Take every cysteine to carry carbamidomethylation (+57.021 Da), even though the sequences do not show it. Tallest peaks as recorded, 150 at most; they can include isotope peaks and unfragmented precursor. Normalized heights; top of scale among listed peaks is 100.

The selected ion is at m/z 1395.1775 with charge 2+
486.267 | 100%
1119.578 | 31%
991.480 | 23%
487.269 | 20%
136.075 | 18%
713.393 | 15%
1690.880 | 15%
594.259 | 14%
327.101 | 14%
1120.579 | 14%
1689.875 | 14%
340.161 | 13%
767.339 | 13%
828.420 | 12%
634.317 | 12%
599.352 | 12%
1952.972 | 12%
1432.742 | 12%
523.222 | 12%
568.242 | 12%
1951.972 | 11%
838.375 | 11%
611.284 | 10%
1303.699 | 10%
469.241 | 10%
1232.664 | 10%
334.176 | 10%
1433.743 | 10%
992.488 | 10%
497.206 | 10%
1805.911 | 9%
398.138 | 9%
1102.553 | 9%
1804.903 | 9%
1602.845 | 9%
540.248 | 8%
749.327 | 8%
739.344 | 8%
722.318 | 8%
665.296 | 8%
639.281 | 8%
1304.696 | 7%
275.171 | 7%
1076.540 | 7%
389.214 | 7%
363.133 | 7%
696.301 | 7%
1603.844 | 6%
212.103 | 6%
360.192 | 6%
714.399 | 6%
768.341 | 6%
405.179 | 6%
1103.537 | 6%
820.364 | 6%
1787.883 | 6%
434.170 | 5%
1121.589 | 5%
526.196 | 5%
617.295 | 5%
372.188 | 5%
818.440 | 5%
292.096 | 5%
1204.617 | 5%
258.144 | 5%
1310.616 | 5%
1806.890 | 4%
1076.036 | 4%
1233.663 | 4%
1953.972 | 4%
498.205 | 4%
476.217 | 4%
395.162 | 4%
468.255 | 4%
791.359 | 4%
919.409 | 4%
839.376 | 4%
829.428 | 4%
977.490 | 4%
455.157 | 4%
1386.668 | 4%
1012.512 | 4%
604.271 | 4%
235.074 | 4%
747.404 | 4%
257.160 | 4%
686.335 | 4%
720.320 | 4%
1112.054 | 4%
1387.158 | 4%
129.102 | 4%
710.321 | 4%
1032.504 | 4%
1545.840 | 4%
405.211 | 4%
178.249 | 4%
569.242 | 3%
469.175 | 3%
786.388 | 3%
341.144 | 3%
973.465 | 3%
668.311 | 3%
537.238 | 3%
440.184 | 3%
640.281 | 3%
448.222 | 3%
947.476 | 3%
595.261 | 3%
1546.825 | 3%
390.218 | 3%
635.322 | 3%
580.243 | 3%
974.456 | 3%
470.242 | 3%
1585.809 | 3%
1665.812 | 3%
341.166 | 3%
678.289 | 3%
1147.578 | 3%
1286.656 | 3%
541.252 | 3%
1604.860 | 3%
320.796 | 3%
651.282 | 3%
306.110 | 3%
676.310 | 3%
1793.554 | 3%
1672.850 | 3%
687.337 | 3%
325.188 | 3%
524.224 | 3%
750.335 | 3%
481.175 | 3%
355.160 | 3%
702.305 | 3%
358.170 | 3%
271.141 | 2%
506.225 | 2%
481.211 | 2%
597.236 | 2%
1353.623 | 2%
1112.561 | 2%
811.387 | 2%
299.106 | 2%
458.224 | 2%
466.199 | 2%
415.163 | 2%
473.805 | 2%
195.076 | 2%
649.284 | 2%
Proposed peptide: GLYM(diox)AAGAAFDSGIEAIKYDNLPNQK (confidence 0.90)
PTMs: dioxidation on M4
Elemental formula: C123H189N31O41S
Monoisotopic mass: 2788.3378 Da
Backbone bonds with an ion: 21 of 25
Matched peaks:
- y1-H2O, 129.102
- imm. Y, 136.075
- internal PN, 212.103
- internal M(diox)A, 235.074
- y2-H2O, 257.160
- y2-NH3, 258.144
- internal AAGA, 271.141
- y2, 275.171
- internal YM(diox)-CO, 299.106
- internal M(diox)AA, 306.110
- internal NLP, 325.188
- internal YM(diox), 327.101
- b3, 334.176
- internal PNQ, 340.161
- internal PNQ M+1, 341.166
- internal M(diox)AAG, 363.133
- y3-NH3, 372.188
- y3, 389.214
- y3 M+1, 390.218
- internal YM(diox)A, 398.138
- internal AAFD, 405.179
- internal LYM(diox), 440.184
- y4-H2O, 468.255
- internal YM(diox)AA, 469.175
- y4-NH3, 469.241
- y4-NH3 M+1, 470.242
- y4, 486.267
- y4 M+1, 487.269
- b4, 497.206
- b4 M+1, 498.205
- internal YDNL, 506.225
- a5, 540.248
- a5 M+1, 541.252
- b5, 568.242
- b5 M+1, 569.242
- y5, 599.352
- a6, 611.284
- b6, 639.281
- b6 M+1, 640.281
- b7-H2O, 678.289
- b7, 696.301
- y6, 713.393
- y6 M+1, 714.399
- a8, 739.344
- b8-H2O, 749.327
- b8-H2O M+1, 750.335
- b8, 767.339
- b8 M+1, 768.341
- y7-NH3, 811.387
- b9-H2O, 820.364
- y7, 828.420
- y7 M+1, 829.428
- b9, 838.375
- b9 M+1, 839.376
- y8-H2O, 973.465
- y8-NH3, 974.456
- y8, 991.480
- y8 M+1, 992.488
- y20++, 1076.036
- y20++ M+1, 1076.540
- y9-NH3, 1102.553
- y9, 1119.578
- y9 M+1, 1120.579
- y9 M+2, 1121.589
- y10, 1232.664
- y10 M+1, 1233.663
- y11, 1303.699
- y11 M+1, 1304.696
- prec-NH3++, 1386.668
- prec-NH3++ M+1, 1387.158
- y12, 1432.742
- y12 M+1, 1433.743
- y14-NH3, 1585.809
- y14, 1602.845
- y14 M+1, 1603.844
- y14 M+2, 1604.860
- y15-NH3, 1672.850
- y15, 1689.875
- y15 M+1, 1690.880
- y16-NH3, 1787.883
- y16, 1804.903
- y16 M+1, 1805.911
- y17, 1951.972
- y17 M+1, 1952.972
- y17 M+2, 1953.972

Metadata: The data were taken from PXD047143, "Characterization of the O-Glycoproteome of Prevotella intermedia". organism=Prevotella intermedia ATCC 25611 = DSM 20706. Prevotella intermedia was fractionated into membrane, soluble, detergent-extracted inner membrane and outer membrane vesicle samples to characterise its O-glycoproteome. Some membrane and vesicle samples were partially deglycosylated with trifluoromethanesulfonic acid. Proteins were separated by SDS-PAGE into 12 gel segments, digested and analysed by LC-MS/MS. Recorded for this sample: strain: ATCC 25611. Protease for the digest: trypsin. Mass spectrometer used: Orbitrap Fusion Lumos.